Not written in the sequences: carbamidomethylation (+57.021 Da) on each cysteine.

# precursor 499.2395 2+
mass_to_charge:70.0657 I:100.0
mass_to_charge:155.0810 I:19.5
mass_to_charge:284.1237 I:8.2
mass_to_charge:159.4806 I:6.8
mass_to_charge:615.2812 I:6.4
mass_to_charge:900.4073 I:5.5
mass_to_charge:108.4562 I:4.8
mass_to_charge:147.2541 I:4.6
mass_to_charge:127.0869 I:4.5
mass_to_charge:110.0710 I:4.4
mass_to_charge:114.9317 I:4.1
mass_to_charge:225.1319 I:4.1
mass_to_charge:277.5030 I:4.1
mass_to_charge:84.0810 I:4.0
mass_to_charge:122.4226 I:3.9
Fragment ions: 615.28: y5, 900.41: y8 +GEV, 155.08: b2 +PG, 284.12: b3 +E, 127.09: a2, 70.07: Imm-P, 110.07: Imm-H
Peptide: PGEVDHSTR, high
Modified residues: none; Calculated mass: 996.4625 Da; Mass error: +2.0 ppm; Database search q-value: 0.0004; Observed mass: 996.464 Da; Specificity: one end was not made by the enzyme; Residues whose order the peaks leave open: D5-R9

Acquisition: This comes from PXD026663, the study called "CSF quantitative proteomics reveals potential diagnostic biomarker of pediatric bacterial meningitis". Sample from Homo sapiens. Experimental condition: material: cerebrospinal fluid. Digestion enzyme: trypsin. Measurements were performed with Q Exactive as the instrument. Note that fragments of known charge are reported as if singly charged.